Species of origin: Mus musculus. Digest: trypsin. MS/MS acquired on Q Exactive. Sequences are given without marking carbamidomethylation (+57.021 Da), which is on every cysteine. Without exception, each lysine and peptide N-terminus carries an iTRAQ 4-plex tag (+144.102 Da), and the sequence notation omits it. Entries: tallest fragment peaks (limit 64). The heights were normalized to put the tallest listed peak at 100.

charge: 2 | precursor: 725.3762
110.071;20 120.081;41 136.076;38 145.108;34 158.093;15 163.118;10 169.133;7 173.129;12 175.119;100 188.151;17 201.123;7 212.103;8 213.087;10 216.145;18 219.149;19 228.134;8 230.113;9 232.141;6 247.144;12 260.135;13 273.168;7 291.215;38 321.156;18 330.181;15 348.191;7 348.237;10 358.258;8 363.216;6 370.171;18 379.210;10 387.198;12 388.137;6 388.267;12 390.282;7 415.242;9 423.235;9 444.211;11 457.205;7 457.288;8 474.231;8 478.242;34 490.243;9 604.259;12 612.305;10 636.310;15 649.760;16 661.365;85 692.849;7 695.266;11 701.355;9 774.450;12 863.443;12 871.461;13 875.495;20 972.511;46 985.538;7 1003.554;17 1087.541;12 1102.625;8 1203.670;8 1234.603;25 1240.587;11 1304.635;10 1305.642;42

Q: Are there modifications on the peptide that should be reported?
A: Modifications to report: none.

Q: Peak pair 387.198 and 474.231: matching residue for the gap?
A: Gap 87.033: serine (S), residue mass 87.032.

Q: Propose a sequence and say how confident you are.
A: AFDTGLNLSPDR
How sure: 99%
Also possible: n/a

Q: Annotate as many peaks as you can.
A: 175.119 is y1, 972.511 is y9, 120.081 is F immonium, 145.108 is cleaved tag, 478.242 is b3, 1234.603 is y11, 370.171 is y3-NH3, 216.145 is b1, 188.151 is a1, 636.310 is b5, 158.093 is y1-NH3, 871.461 is y8, 387.198 is y3, 1087.541 is y10, 863.443 is b7, 701.355 is y6, 474.231 is y4, 457.205 is y4-NH3, 363.216 is b2

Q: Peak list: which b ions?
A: b1, b2, b3, b5 and b7.

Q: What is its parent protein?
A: Eukaryotic elongation factor 2 kinase (Eef2k, O08796), residues 618 to 629.